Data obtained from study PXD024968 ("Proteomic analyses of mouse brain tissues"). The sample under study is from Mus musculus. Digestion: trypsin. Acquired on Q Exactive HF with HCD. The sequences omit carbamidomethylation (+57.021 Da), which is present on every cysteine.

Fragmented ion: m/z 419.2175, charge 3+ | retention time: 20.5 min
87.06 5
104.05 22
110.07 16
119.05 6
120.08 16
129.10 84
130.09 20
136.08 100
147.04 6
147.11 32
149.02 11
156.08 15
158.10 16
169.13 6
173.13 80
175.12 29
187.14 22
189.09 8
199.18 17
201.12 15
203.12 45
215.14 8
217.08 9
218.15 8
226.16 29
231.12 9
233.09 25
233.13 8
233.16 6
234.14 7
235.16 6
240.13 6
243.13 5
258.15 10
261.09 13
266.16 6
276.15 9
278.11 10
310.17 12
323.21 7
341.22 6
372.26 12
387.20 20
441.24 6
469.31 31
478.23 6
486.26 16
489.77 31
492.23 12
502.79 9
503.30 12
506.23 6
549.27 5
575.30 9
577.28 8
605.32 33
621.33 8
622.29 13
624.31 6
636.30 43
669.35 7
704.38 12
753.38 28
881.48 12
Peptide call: YNPKDSQLYK (confidence 0.90)
PTMs: none; Formula: C57H86N14O18; Calculated monoisotopic mass: 1254.6245 Da; Error: +4.9 ppm; Intensity explained: 33%; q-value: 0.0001; Observed mass: 1254.631 Da; Order not fixed by the main ion series: Y1-N2, D5-L8
Ion assignments: y1+ at 147.11, y2+ at 310.17, y6+ at 753.38, y7+ at 881.48, y7++ at 441.24, y8++ at 489.77, b2+ at 278.11, y1-H2O+ at 129.10, y1-NH3+ at 130.09, y5-NH3+ at 621.33, b2-NH3+ at 261.09, int(PKDSQL) at 669.35, imm. N at 87.06, imm. Y at 136.08